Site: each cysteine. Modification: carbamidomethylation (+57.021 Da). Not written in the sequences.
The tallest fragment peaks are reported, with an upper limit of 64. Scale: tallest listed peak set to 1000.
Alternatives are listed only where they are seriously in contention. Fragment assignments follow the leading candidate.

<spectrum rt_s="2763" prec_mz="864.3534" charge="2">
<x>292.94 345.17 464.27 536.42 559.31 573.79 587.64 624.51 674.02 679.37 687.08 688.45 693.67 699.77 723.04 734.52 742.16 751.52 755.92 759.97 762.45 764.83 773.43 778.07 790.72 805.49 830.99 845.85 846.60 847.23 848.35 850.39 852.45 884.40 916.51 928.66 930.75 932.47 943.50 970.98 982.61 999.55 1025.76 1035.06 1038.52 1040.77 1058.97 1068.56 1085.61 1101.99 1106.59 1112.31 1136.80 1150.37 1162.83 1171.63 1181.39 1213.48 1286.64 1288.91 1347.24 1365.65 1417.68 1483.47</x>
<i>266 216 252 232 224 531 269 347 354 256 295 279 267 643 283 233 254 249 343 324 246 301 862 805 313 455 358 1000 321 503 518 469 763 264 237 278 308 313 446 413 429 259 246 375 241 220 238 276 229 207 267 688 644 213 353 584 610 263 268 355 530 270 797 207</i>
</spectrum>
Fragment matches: 1365.65 (y11); 464.27 (b5); 852.45 (b8 +MQE); 999.55 (b9 +F); 1417.68 (b13); 345.17 (b4-18)
Possible identities:
#1 GMSSTMQEFLM(ox)SAEY (prob. 0.45)
#2 none of these (prob. 0.55)
Observed mass: 1726.692 Da

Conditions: Species in the dataset: Acetobacterium wieringae and Anaerotignum neopropionicum DSM 3847. Sample details: strain: Acetobacterium wieringae strain JM + Anaerotignum neopropionicum DSM 3847; material: cell pellet; treatment: carbon monoxide with 20 mM acetate; medium: basal medium with 1 mM formate, 0.1 g/L yeast extract, 20 mM acetate, CO/N2/CO2 (50:30:20) headspace; time: day 4; extract: SDS lysate, in-gel trypsin digest; fraction: gel slice 2. The proteins underwent trypsin digestion. Spectra from LTQ Orbitrap, fragmentation method CID. MS2 resolution: low (0.5 m/z tolerance).